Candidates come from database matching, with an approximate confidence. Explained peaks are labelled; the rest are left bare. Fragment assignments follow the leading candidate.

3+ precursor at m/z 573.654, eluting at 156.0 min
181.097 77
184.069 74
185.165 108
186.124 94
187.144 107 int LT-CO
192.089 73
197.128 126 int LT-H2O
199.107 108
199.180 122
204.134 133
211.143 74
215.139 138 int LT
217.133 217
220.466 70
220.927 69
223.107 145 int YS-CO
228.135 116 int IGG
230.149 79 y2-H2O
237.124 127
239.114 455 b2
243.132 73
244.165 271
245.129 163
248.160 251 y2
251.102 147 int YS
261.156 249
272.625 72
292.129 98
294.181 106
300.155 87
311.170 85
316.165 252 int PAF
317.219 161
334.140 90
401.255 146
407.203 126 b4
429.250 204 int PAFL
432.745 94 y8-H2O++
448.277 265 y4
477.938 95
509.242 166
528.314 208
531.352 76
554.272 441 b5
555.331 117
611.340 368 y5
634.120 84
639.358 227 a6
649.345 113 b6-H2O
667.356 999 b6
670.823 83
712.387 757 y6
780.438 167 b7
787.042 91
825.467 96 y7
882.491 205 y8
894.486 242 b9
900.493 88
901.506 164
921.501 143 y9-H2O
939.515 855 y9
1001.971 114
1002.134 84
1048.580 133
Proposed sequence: THPAFLIGGLTYSITK (prob. 99%)
Modifications: none
Chemical formula: C81H127N19O22
Theoretical neutral mass: 1717.9403 Da
Cleavages seen: 11 of 15
Species: Chlorobaculum tepidum
Precursor neutral mass: 1717.940 Da
Stretches of unproven order: T1-H2, P3-A4, S13-I14, T15-K16

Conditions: Organism(s): Chlorobaculum tepidum TLS. Recorded for this sample: material: whole cell lysate; time: 40 hours post incubation. enzyme=trypsin. The fragmentation method was HCD.